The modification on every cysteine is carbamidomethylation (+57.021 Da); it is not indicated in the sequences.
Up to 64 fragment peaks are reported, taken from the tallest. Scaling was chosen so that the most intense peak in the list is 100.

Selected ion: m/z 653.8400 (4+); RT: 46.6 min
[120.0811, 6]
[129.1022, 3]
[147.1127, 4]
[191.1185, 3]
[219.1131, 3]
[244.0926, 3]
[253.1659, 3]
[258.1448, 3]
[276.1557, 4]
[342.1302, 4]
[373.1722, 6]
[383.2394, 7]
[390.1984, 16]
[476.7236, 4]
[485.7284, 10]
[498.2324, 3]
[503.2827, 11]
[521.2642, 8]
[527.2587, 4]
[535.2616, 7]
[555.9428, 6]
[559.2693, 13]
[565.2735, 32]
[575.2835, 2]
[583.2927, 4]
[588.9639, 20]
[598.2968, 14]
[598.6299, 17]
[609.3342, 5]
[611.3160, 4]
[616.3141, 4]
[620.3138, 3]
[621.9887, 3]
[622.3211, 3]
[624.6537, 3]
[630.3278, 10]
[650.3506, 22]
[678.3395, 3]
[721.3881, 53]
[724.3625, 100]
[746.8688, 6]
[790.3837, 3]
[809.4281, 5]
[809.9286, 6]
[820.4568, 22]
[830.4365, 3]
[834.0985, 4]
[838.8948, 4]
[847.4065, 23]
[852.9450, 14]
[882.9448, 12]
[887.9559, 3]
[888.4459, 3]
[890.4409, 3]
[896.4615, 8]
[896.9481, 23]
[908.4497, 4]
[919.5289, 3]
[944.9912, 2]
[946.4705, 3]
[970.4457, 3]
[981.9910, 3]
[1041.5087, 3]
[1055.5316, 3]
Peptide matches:
1) [Acetyl]-ALRPEDPSSGFRHSNVVAFINEK (high)
PTMs: acetylation on the N-terminus
Elemental formula: C115H178N34O36
Share of listed intensity explained: 79%
Cleavages seen: 17 of 22
Taxon: Homo sapiens
Residues the ladder does not order: A1-R3, P4-E5, G10-R12
Annotation:
* 147.1127 = y1
* 276.1557 = y2
* 390.1984 = y3
* 503.2827 = y4
* 650.3506 = y5
* 721.3881 = y6
* 820.4568 = y7
* 919.5289 = y8
* 809.4281 = y14^2
* 852.9450 = y15^2
* 896.4615 = y16^2
* 944.9912 = y17^2
* 630.3278 = y17^3
* 383.2394 = b3
* 609.3342 = b5
* 724.3625 = b6
* 908.4497 = b8
* 678.3395 = b12^2
* 746.8688 = b13^2
* 790.3837 = b14^2
* 527.2587 = b14^3
* 847.4065 = b15^2
* 565.2735 = b15^3
* 896.9481 = b16^2
* 598.2968 = b16^3
* 946.4705 = b17^2
* 981.9910 = b18^2
* 1055.5316 = b19^2
* 129.1022 = y1-18
* 258.1448 = y2-18
* 373.1722 = y3-17
* 887.9559 = y16-17^2
* 890.4409 = b8-18
* 838.8948 = b15-17^2
* 191.1185 = AF-28 internal
* 219.1131 = AF internal
* 244.0926 = NE internal
* 342.1302 = PED internal
* 498.2324 = RPED internal
* 120.0811 = Imm-F
* 598.6299 = b16^3+i
* 809.9286 = y14^2+i

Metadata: Sample source (organism): Homo sapiens. Cleaved with trypsin. Fragmentation technique: HCD.